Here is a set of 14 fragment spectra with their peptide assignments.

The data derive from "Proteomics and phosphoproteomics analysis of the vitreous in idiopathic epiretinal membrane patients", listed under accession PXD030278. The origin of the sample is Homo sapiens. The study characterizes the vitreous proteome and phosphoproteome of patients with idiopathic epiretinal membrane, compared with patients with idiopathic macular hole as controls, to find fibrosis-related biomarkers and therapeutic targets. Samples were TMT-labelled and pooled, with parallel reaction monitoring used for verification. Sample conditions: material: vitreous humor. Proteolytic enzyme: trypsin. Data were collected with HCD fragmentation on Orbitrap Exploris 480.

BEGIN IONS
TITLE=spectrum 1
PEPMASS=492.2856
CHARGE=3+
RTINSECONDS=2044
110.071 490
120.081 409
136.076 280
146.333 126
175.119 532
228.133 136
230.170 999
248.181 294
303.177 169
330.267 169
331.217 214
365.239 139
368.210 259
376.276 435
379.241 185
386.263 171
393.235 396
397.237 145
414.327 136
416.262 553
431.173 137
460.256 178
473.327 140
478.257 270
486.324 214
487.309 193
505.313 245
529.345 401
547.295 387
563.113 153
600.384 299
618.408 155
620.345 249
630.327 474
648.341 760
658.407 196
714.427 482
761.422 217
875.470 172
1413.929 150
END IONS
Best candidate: (+229.16)-TESTLNALLQR
Match confidence: 0.99
Fragment annotation: y1 at 175.12, internal-LN at 228.13, intact tag at 230.17, y2 at 303.18, b1 at 331.22, y3 at 416.26, b2 at 460.26, y4 at 529.35, b3 at 547.30, y5 at 600.38, a4 at 620.35, b4-H2O at 630.33, b4 at 648.34, y6 at 714.43, b5 at 761.42, b6 at 875.47

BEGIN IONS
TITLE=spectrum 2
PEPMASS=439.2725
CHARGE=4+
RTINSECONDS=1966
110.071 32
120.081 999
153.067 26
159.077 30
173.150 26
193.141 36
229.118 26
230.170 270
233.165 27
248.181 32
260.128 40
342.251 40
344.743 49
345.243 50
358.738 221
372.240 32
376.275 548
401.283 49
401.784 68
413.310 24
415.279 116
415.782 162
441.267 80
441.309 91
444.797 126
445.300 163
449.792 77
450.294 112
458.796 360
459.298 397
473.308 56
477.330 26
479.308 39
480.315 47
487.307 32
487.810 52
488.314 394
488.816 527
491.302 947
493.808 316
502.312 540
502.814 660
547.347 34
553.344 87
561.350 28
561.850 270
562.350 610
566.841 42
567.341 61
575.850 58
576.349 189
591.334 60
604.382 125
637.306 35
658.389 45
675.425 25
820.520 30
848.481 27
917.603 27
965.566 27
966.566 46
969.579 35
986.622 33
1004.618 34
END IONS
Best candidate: (+229.16)-K(+229.16)ELSSFIDK(+229.16)
Match confidence: 0.99
Fragment annotation: Imm-F at 120.08, internal-ID at 229.12, intact tag at 230.17, b2²⁺ at 358.74, y1 at 376.28, b3²⁺ at 415.28, b4-H2O²⁺ at 449.79, b4²⁺ at 458.80, b4²⁺ iso1 at 459.30, y2 at 491.30, b5²⁺ at 502.31, b5²⁺ iso1 at 502.81, b6-H2O²⁺ at 566.84, b6²⁺ at 575.85, y3 at 604.38

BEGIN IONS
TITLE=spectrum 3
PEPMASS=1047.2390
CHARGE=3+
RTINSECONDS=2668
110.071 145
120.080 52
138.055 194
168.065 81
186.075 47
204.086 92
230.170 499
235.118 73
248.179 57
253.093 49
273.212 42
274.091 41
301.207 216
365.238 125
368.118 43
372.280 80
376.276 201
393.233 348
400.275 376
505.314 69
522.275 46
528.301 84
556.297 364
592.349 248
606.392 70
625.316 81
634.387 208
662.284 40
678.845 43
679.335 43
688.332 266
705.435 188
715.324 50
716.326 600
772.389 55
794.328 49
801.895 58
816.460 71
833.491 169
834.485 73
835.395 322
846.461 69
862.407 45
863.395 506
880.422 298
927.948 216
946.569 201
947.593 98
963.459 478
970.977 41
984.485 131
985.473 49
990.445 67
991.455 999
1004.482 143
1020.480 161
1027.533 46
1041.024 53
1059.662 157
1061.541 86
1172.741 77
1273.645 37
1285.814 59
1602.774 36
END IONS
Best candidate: (+229.16)-AVPHPDSQPDTIDHDLLLLQLSEK(+229.16)
Match confidence: 0.99
Fragment annotation: Imm-H at 110.07, intact tag at 230.17, a1 at 273.21, b1 at 301.21, internal-DHD at 368.12, a2 at 372.28, y1 at 376.28, b2 at 400.28, y2 at 505.31, b8-H2O²⁺ at 522.28, y3 at 592.35, a4 at 606.39, b4 at 634.39, internal-PHPDSQ at 662.28, b11-H2O²⁺ at 678.85, b11-NH3²⁺ at 679.34, y4 at 705.44, b13²⁺ at 801.90, y5-NH3 at 816.46, y5 at 833.49, b6 at 846.46, b15²⁺ at 927.95, y6 at 946.57, b16²⁺ at 984.49, b17²⁺ at 1041.02, y7 at 1059.66, b8 at 1061.54, y8 at 1172.74, b10 at 1273.65, y9 at 1285.81, b13 at 1602.77

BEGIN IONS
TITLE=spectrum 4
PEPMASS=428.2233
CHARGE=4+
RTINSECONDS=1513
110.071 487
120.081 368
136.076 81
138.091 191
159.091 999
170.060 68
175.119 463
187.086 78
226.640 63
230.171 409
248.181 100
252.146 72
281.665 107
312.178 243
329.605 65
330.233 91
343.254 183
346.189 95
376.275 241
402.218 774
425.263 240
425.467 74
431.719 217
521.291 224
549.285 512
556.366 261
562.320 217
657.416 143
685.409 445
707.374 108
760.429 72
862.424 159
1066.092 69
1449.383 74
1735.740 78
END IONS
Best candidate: (+229.16)-GDFWLGNEHIHR
Match confidence: 0.99
Fragment annotation: Imm-H at 110.07, Imm-F at 120.08, Imm-W at 159.09, y1 at 175.12, intact tag at 230.17, y4²⁺ at 281.67, y2 at 312.18, y5²⁺ at 346.19, b2 at 402.22, y3 at 425.26, y7²⁺ at 431.72, a3 at 521.29, b3 at 549.29, y4 at 562.32, y7 at 862.42

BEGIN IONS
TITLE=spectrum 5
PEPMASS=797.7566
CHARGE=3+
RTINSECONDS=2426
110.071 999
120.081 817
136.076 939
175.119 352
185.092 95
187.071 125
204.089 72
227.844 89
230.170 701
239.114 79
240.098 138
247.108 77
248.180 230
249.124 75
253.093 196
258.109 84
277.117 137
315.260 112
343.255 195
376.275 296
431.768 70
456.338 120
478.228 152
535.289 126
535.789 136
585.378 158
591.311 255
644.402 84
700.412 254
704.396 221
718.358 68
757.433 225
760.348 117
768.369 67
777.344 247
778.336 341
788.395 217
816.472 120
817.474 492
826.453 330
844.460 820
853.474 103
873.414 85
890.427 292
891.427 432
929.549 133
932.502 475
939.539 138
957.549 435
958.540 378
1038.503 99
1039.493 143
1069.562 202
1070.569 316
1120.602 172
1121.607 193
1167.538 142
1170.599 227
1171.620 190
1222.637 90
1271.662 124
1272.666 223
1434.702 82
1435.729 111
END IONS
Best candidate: (+229.16)-ILEDGSIYTTHDLILSSER
Match confidence: 0.99
Fragment annotation: Imm-H at 110.07, Imm-Y at 136.08, y1 at 175.12, intact tag at 230.17, internal-TH at 239.11, internal-HD at 253.09, a1 at 315.26, b1 at 343.26, b2 at 456.34, y4 at 478.23, y9²⁺ at 535.29, y9²⁺ iso1 at 535.79, b3 at 585.38, y5 at 591.31, b4 at 700.41, y6 at 704.40, b5 at 757.43, a6 at 816.47, y7 at 817.47, b6-H2O at 826.45, b6 at 844.46, a7 at 929.55, y8 at 932.50, b7-H2O at 939.54, b7 at 957.55, y9 at 1069.56, b8 at 1120.60, b8 iso1 at 1121.61, y10 at 1170.60, y11 at 1271.66, y12 at 1434.70

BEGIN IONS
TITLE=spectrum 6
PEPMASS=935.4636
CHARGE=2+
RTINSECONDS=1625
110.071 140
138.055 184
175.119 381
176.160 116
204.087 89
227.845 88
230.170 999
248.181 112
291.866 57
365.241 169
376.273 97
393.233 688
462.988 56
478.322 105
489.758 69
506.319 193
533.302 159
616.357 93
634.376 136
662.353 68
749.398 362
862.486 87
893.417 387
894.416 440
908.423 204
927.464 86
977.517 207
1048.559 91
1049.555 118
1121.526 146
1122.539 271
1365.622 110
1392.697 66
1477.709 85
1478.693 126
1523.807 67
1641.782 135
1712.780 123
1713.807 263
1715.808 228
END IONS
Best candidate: (+229.16)-YIQDLDAC(+57.02)ETGTVR
Match confidence: 0.99
Fragment annotation: y1 at 175.12, intact tag at 230.17, a1 at 365.24, b1 at 393.23, a2 at 478.32, b2 at 506.32, y5 at 533.30, b3-H2O at 616.36, b3 at 634.38, y6 at 662.35, b4 at 749.40, b5 at 862.49, y8 at 893.42, y8 iso1 at 894.42, b6 at 977.52, b7 at 1048.56, b7 iso1 at 1049.56, y10 at 1121.53, y13 at 1477.71

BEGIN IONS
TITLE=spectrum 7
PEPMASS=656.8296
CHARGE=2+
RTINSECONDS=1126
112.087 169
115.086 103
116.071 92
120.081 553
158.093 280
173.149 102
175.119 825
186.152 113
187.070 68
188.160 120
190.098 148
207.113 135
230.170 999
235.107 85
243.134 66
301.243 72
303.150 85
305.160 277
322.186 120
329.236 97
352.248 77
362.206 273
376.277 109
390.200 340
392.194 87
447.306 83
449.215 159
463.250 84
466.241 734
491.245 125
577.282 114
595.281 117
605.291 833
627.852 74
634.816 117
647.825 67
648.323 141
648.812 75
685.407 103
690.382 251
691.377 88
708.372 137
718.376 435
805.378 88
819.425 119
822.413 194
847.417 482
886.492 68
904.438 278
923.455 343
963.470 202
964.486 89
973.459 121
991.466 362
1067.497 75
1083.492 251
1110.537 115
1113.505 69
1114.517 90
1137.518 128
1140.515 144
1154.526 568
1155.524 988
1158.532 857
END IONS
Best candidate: (+229.16)-C(+57.02)TNLEGSFR
Match confidence: 0.99
Fragment annotation: Imm-R-NH3 at 112.09, Imm-F at 120.08, y1-NH3 at 158.09, y1 at 175.12, internal-EG at 187.07, internal-SF-CO at 207.11, intact tag at 230.17, internal-SF at 235.11, internal-LE at 243.13, y2-NH3 at 305.16, y2 at 322.19, a1 at 362.21, b1 at 390.20, y3-NH3 at 392.19, y4-NH3 at 449.22, a2 at 463.25, y4 at 466.24, b2 at 491.25, y5 at 595.28, b3 at 605.29, parent-H2O²⁺ at 647.83, parent-NH3²⁺ at 648.32, a4 at 690.38, y6 at 708.37, b4 at 718.38, y7-NH3 at 805.38, a5 at 819.43, y7 at 822.41, b5 at 847.42, b6 at 904.44, y8 at 923.46, a7 at 963.47, b7-H2O at 973.46, b7 at 991.47

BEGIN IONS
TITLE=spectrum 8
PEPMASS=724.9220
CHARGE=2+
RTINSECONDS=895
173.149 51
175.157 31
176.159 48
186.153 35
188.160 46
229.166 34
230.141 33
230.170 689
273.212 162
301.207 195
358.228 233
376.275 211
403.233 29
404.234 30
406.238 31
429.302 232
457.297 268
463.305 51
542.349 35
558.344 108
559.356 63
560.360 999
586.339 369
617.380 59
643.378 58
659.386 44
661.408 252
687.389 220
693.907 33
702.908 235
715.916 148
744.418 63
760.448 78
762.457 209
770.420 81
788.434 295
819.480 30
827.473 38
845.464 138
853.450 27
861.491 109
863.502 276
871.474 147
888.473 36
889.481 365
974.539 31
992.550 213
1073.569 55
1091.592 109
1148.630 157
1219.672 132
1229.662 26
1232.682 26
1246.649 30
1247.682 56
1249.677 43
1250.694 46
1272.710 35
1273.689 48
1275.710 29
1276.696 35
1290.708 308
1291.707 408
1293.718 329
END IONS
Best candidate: (+229.16)-AGVETTTPSK(+229.16)
Match confidence: 0.99
Fragment annotation: intact tag at 230.17, a1 at 273.21, b1 at 301.21, b2 at 358.23, y1 at 376.28, a3 at 429.30, b3 at 457.30, y2 at 463.31, y3-H2O at 542.35, a4 at 558.34, y3 at 560.36, b4 at 586.34, y4 at 661.41, b5 at 687.39, parent-H2O²⁺ at 715.92, y5 at 762.46, b6-H2O at 770.42, b6 at 788.43, a7 at 861.49, y6 at 863.50, b7-H2O at 871.47, b7 at 889.48, y7-H2O at 974.54, y7 at 992.55, b9 at 1073.57, y9 at 1148.63

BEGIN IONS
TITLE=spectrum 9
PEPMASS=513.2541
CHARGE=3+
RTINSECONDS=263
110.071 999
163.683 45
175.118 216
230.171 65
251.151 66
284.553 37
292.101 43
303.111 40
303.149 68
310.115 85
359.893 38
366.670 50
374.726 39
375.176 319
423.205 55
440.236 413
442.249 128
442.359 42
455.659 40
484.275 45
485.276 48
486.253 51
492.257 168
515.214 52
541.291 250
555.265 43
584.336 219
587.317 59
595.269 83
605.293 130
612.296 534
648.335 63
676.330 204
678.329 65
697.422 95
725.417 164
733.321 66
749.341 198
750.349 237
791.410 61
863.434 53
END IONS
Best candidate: (+229.16)-M(+15.99)GNGALHGDHQR
Match confidence: 0.99
Fragment annotation: Imm-H at 110.07, y1 at 175.12, intact tag at 230.17, internal-LH at 251.15, internal-HGD at 310.12, y6²⁺ at 375.18, y3-NH3 at 423.21, y3 at 440.24, b3-CH4SO at 484.28, b8²⁺ at 492.26, b4-CH4SO at 541.29, y4 at 555.27, y5-NH3 at 595.27, b4 at 605.29, y5 at 612.30, a5 at 648.34, b5 at 676.33, b6-CH4SO at 725.42, y6 at 749.34

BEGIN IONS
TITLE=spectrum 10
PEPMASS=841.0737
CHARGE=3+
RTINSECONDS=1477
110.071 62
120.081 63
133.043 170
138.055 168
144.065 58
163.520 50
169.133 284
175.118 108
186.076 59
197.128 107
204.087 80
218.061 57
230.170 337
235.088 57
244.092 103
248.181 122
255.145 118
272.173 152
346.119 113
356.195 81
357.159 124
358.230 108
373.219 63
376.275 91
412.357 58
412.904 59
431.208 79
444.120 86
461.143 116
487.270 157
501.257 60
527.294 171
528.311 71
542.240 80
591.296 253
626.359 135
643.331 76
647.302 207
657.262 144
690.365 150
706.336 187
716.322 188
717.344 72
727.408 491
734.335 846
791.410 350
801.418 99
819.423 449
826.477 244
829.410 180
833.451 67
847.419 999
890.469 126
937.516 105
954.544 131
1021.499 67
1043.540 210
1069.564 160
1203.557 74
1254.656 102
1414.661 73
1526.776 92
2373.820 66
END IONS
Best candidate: (+229.16)-QEC(+57.02)SIPVC(+57.02)GQDQVTVAM(+15.99)TPR
Match confidence: 0.99
Fragment annotation: Imm-C(cam) at 133.04, internal-PV-CO at 169.13, y1 at 175.12, internal-PV at 197.13, internal-C(+57.02)G at 218.06, intact tag at 230.17, internal-QD at 244.09, y2-NH3 at 255.15, y2 at 272.17, internal-C(+57.02)GQ at 346.12, y3-NH3 at 356.20, internal-PVC(+57.02) at 357.16, b1 at 358.23, y3 at 373.22, internal-C(+57.02)GQD at 461.14, b2 at 487.27, y9-NH3²⁺ at 501.26, y5-CH4SO at 527.29, internal-PVC(+57.02)GQ at 542.24, y5 at 591.30, y6-CH4SO at 626.36, b3 at 647.30, internal-PVC(+57.02)GQD at 657.26, y6 at 690.37, a4 at 706.34, b4-H2O at 716.32, y7-CH4SO at 727.41, b4 at 734.34, y7 at 791.41, a5 at 819.42, y8-CH4SO at 826.48, b5-H2O at 829.41, b5 at 847.42, y8 at 890.47, y9-CH4SO at 954.54, b7 at 1043.54, y10-CH4SO at 1069.56, b8 at 1203.56

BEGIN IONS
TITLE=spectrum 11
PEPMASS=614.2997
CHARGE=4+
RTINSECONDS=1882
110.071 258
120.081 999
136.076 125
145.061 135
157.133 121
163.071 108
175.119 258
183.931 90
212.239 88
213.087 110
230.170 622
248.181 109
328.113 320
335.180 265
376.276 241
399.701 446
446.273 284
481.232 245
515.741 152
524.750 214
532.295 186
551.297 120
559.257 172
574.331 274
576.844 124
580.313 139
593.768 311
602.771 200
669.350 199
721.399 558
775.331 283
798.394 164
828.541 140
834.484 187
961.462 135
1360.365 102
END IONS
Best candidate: (+229.16)-SGSAHEYSSSPDDAIFQSLAR
Match confidence: 0.99
Fragment annotation: Imm-H at 110.07, Imm-F at 120.08, Imm-Y at 136.08, internal-GS at 145.06, y1 at 175.12, internal-PD at 213.09, intact tag at 230.17, internal-PDD at 328.11, b5²⁺ at 335.18, b6²⁺ at 399.70, y4 at 446.27, b7²⁺ at 481.23, b8-H2O²⁺ at 515.74, b8²⁺ at 524.75, b4 at 532.30, b9-H2O²⁺ at 559.26, y5 at 574.33, b10-H2O²⁺ at 602.77, b5 at 669.35, y6 at 721.40, b13²⁺ at 775.33, b6 at 798.39, y7 at 834.48, b7 at 961.46

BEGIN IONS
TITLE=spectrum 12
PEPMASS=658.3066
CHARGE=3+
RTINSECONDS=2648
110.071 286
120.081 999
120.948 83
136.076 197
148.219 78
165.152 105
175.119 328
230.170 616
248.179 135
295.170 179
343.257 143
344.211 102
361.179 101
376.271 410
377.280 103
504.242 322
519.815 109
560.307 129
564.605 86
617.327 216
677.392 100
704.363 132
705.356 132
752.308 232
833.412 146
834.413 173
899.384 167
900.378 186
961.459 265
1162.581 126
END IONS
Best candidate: (+229.16)-NC(+57.02)ISEQLFMEMADR
Match confidence: 0.99
Fragment annotation: Imm-F at 120.08, y1 at 175.12, intact tag at 230.17, b1 at 344.21, y3 at 361.18, b2 at 504.24, b3 at 617.33, b4 at 704.36, y6 at 752.31, b5 at 833.41, y7 at 899.38, b6 at 961.46

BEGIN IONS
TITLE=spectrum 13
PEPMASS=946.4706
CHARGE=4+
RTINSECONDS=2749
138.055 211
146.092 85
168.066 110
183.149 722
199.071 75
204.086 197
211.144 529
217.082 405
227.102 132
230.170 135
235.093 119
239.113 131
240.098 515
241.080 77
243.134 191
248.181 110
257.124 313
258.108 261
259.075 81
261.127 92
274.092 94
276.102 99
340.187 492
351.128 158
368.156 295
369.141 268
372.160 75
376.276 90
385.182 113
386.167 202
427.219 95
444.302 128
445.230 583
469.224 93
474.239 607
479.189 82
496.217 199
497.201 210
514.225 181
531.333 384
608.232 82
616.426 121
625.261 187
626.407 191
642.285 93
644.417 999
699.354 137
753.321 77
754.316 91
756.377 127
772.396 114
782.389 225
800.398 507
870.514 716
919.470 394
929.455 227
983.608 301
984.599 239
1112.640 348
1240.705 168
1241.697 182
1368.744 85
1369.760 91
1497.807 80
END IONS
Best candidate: (+229.16)-TLSLPELEQQQEQQQEQQQEQVQM(+15.99)LAPLES
Match confidence: 0.90
Fragment annotation: y2-H2O at 217.08, intact tag at 230.17, y2 at 235.09, internal-LPE at 340.19, internal-EQQ-H2O at 368.16, internal-QQQ at 385.18, internal-EQQ at 386.17, y4-H2O at 427.22, b2 at 444.30, y4 at 445.23, internal-EQQQ at 514.23, b3 at 531.33, a4 at 616.43, b4-H2O at 626.41, b4 at 644.42, b6 at 870.51, b7 at 983.61, b8 at 1112.64, b9 at 1240.71, b10 at 1368.74

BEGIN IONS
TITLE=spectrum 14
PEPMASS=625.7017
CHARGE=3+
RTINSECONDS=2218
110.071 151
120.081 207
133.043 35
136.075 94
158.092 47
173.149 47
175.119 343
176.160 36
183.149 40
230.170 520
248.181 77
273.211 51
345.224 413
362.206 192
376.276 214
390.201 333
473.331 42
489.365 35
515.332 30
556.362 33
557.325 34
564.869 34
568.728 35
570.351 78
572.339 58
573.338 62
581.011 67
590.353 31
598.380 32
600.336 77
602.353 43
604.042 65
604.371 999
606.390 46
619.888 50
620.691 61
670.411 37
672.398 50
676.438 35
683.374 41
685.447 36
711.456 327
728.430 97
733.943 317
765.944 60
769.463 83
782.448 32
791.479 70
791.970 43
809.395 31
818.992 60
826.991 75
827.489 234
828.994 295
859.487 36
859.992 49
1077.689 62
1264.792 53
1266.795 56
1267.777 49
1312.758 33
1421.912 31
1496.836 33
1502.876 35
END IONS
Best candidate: (+229.16)-C(+57.02)PLM(+15.99)VK(+229.16)VLDAVR
Match confidence: 0.99
Fragment annotation: Imm-C(cam) at 133.04, y1-NH3 at 158.09, y1 at 175.12, intact tag at 230.17, y3 at 345.22, a1 at 362.21, b1 at 390.20, y7²⁺ at 515.33, y8²⁺ at 564.87, a3 at 572.34, y5 at 573.34, b3 at 600.34, b6²⁺ at 602.35, parent-CH4SO³⁺ at 604.37, y6 at 672.40, b4-CH4SO at 683.37, internal-K(+229.16)VLD at 685.45, b9²⁺ at 765.94, b5-CH4SO at 782.45, y11-CH4SO at 1421.91